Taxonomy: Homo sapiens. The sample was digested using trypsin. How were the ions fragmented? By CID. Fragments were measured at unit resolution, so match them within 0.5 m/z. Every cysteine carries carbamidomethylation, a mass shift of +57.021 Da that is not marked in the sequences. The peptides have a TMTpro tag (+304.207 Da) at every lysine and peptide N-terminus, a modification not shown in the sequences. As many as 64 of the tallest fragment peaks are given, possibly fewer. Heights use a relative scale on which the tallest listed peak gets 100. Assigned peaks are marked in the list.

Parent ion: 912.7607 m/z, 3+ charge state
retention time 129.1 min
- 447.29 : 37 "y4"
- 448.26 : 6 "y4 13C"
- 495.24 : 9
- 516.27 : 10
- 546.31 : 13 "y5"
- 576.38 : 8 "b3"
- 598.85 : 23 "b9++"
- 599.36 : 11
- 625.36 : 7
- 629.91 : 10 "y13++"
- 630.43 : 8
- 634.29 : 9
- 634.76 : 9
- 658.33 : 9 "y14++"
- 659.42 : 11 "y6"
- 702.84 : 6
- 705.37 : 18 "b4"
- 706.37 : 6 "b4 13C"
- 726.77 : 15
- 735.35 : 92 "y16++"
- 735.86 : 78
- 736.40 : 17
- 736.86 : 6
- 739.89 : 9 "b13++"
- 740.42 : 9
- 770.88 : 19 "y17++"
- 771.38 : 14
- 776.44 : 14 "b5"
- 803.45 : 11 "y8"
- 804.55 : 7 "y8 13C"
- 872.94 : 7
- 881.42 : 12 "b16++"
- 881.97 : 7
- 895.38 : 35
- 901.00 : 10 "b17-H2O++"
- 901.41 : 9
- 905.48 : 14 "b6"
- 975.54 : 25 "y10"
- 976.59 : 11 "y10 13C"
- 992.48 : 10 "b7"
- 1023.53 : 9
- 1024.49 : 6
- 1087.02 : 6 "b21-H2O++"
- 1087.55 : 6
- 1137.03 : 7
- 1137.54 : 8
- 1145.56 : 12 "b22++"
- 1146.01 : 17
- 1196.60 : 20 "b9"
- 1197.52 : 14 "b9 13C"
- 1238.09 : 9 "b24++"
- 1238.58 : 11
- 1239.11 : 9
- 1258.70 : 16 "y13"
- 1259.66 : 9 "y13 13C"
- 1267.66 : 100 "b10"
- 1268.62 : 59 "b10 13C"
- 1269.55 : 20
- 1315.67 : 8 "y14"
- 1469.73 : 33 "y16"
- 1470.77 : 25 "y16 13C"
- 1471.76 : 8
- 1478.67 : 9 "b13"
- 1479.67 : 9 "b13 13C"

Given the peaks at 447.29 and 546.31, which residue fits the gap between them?
For a gap of 99.02, the match is valine (V), with residue mass 99.07.

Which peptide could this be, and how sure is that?
EAAEAESGM[Oxidation]APGGPGEGDGSLVNASR (confidence 0.99)

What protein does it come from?
Isoform 2 of ATP-dependent RNA helicase DHX30 (DHX30, Q7L2E3-2), residues 47 to 72.

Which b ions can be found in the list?
b3, b4, b5, b6, b7, b9, b10, b13, b16, b22 and b24.

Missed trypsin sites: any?
No missed sites.